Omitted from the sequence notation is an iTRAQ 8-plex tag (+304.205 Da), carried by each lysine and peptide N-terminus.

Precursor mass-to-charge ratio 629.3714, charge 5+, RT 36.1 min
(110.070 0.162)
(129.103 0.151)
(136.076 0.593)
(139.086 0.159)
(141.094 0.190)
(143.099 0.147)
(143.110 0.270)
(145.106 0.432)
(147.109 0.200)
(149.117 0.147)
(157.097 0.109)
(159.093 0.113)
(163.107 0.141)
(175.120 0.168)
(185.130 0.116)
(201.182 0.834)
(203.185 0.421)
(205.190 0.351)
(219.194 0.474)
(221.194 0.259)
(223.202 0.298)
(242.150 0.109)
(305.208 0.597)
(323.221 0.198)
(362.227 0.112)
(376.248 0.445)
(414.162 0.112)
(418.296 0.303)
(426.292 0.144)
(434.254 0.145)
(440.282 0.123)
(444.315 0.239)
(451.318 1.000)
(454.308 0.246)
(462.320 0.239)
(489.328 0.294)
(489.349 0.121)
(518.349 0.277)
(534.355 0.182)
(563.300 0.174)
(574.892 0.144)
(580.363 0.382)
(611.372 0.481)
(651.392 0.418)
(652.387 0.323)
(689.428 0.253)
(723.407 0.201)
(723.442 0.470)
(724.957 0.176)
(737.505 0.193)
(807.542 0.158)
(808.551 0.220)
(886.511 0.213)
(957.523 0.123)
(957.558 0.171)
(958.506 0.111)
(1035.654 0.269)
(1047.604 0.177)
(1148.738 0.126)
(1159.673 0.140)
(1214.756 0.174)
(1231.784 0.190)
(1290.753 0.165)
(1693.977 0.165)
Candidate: KAVQLTQAMDTNTVGVLLAEK
Probability correct: 99%
Mods: only the fixed ones
Formula: C117[13C]21H240N35[15N]3O41S
Intensity explained: 22%
Backbone bonds with an ion: 10 of 20
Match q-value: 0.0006
Protein match: Protein transport protein Sec31A (SEC31A, A0ABI7YAX8)
Protein positions: 729-749
Order not fixed by the main ion series: T6-Q7, M9-L18
Marked peaks: 451.318 (y1); 454.308 (b3(2+)); 518.349 (b4(2+)); 574.892 (b5(2+)); 580.363 (y2); 651.392 (y3); 689.428 (b7(2+)); 724.957 (b8(2+)); 737.505 (b1); 808.551 (b2); 1231.784 (b6-H2O)

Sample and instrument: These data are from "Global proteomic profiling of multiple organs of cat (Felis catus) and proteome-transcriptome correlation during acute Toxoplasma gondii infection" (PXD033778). The sample originates from Felis catus. The sample: time: 7 days post-infection. Proteolysis was carried out with trypsin. Mass spectrometer: TripleTOF 5600.